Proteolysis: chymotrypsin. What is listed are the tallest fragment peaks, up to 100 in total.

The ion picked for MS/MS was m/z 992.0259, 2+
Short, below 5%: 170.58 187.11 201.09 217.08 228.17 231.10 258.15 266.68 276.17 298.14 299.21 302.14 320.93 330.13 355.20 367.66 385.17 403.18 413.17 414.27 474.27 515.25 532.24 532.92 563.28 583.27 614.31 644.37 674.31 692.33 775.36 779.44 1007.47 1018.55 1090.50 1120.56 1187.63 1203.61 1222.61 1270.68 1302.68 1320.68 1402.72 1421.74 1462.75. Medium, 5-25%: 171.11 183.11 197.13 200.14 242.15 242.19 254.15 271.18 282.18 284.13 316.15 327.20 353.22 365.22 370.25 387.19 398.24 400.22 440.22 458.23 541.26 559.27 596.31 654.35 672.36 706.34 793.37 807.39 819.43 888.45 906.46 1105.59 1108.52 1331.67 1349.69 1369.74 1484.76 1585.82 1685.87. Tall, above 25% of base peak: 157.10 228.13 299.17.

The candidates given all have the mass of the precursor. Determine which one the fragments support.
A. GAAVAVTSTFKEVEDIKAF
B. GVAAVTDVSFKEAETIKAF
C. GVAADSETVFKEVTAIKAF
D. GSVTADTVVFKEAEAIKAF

Chosen: B (GVAAVTDVSFKEAETIKAF).

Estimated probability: 99%
Peak labels:
| m/z | ion |
|---|---|
| 157.10 | b2 |
| 171.11 | internal-VA |
| 187.11 | internal-VS |
| 200.14 | a3 |
| 201.09 | internal-EA |
| 217.08 | internal-TD |
| 228.13 | b3 |
| 231.10 | internal-ET |
| 242.15 | internal-VAA |
| 242.19 | internal-IK |
| 258.15 | internal-KE |
| 271.18 | a4 |
| 276.17 | internal-FK |
| 284.13 | internal-DVS-H2O |
| 298.14 | internal-VTD-H2O |
| 299.17 | b4 |
| 302.14 | internal-DVS |
| 316.15 | internal-VTD |
| 330.13 | internal-EAE |
| 365.22 | y3 |
| 370.25 | a5 |
| 387.19 | internal-AVTD |
| 398.24 | b5 |
| 403.18 | internal-TDVS |
| 414.27 | internal-TIKA |
| 458.23 | internal-KEAE |
| 596.31 | b7-H2O |
| 614.31 | b7 |
| 779.44 | y7 |
| 1018.55 | y9-H2O |
| 1270.68 | y11 |
| 1369.74 | y12 |
| 1484.76 | y13 |
| 1585.82 | y14 |